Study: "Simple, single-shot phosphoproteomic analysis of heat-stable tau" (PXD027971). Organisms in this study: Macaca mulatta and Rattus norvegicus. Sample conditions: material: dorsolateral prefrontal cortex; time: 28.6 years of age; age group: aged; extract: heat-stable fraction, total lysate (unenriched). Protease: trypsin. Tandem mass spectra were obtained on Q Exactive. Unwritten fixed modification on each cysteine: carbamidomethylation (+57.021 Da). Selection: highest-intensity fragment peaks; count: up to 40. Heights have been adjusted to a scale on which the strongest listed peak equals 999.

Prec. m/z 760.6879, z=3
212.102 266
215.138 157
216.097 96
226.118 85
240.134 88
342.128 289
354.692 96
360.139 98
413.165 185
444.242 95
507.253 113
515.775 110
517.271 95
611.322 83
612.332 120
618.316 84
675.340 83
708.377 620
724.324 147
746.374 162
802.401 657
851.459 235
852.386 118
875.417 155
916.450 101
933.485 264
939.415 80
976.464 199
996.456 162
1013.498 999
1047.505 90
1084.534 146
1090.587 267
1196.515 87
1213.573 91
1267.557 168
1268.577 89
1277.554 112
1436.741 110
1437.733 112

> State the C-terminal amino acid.
Arginine, i.e. R.

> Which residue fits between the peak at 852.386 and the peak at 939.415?
Observed 87.029, residue mass 87.032, matched to serine (S).

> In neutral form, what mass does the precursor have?
The calculation (m/z − 1.00728) × 3 returns 2279.042 Da.

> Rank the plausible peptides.
1. EHASIDAQSGAEAPNPSTSASPR (99%)

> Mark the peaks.
212.102 is internal-PN | 216.097 is internal-QS | 507.253 is y10++ | 517.271 is y5 | 618.316 is y6 | 724.324 is b7 | 802.401 is y8 | 852.386 is b8 | 916.450 is y9 | 939.415 is b9 | 1013.498 is y10 | 1084.534 is y11 | 1196.515 is b12 | 1213.573 is y12 | 1267.557 is b13
Another precursor seems to contribute: ELDDATEANEGLSR, 2+, precursor 760.35. Ions: 675.340 is y6 | 746.374 is y7 | 875.417 is y8 | 976.464 is y9 | 1047.505 is y10 | 1277.554 is y12